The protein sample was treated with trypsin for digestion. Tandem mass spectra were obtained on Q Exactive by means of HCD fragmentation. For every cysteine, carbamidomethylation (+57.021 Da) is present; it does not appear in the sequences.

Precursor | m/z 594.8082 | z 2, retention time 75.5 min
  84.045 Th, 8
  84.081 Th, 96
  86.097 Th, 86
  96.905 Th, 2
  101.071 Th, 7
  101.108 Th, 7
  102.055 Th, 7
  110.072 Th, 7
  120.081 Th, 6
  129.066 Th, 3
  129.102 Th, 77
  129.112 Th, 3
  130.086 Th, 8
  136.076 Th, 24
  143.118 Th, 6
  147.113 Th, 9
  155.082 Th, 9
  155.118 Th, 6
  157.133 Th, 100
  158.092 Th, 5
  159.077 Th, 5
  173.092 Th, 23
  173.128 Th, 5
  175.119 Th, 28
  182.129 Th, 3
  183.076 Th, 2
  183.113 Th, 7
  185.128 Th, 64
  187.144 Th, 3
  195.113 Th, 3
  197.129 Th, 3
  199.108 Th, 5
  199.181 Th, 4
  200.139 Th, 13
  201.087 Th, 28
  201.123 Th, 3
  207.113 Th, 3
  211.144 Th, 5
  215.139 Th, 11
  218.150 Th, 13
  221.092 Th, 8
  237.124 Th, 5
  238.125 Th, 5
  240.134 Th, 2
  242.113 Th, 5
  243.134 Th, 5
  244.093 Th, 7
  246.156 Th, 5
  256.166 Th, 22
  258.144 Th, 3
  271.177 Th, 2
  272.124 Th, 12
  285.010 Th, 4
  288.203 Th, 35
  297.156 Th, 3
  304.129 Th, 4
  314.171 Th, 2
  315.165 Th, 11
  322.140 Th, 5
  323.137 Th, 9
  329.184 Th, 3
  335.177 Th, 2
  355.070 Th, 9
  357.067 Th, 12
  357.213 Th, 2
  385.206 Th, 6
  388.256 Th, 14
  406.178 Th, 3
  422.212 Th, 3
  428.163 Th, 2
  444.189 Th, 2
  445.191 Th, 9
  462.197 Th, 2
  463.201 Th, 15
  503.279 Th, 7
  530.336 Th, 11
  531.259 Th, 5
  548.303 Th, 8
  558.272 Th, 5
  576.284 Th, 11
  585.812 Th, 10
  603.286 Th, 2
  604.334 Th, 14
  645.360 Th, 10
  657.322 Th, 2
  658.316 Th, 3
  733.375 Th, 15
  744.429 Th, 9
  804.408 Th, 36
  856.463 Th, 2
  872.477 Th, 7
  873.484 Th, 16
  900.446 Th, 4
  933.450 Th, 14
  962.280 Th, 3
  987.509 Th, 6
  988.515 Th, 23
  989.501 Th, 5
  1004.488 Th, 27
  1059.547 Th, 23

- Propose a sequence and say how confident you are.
  ALAEAETDGIAK (confident, 99%)

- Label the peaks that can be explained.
  m/z 84.045: imm(E-H2O)
m/z 84.081: imm(K-NH3)
m/z 86.097: imm(L/I)
m/z 101.108: imm(K)
m/z 102.055: imm(E)
m/z 129.102: y1-H2O
m/z 130.086: y1-NH3
m/z 147.113: y1
m/z 157.133: a2
m/z 185.128: b2
m/z 201.123: y2-NH3
m/z 218.150: y2
m/z 256.166: b3
m/z 272.124: AEA internal
m/z 314.171: LAE internal
m/z 357.213: a4
m/z 385.206: b4
m/z 388.256: y4
m/z 503.279: y5
m/z 604.334: y6
m/z 733.375: y7
m/z 804.408: y8
m/z 933.450: y9
m/z 1004.488: y10
Another precursor seems to contribute: KADQVDLEIR, 2+, precursor 593.82. Ions: y1 175.119, b2 200.139, y2 288.203, b3 315.165, y5 645.360, b6 657.322, y6 744.429, y7 872.477, y8 987.509